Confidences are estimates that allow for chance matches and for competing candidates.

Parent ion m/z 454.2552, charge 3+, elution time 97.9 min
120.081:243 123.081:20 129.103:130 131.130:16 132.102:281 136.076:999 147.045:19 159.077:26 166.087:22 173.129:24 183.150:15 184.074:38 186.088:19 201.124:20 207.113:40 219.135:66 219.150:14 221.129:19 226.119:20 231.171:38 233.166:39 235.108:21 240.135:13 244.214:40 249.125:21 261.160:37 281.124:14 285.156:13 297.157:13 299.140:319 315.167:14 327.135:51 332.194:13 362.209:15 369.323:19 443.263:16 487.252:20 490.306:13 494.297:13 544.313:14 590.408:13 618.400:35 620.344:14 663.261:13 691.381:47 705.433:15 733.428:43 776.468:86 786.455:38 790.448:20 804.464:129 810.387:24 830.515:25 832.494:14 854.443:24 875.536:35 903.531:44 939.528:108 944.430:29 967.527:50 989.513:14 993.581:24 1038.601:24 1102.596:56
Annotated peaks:
132.10,y(1) +L
231.17,y(2) +V
327.14,b(2) +YY
299.14,a(2)
207.11,int YA-CO
221.13,int TF-CO
233.17,int FI-CO
235.11,int YA
249.13,int TF
261.16,int FI
315.17,int ADK
362.21,int TFI
443.26,int ADKK
490.31,int KTFI
120.08,imm(F)
136.08,imm(Y)
Suggested sequence: YYADKKTFIVL
Match confidence: 80%

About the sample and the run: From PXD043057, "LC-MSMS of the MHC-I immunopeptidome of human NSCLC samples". The sample was sourced from Homo sapiens. The experiment did not involve protease digestion of the sample. Instrument of acquisition: orbitrap.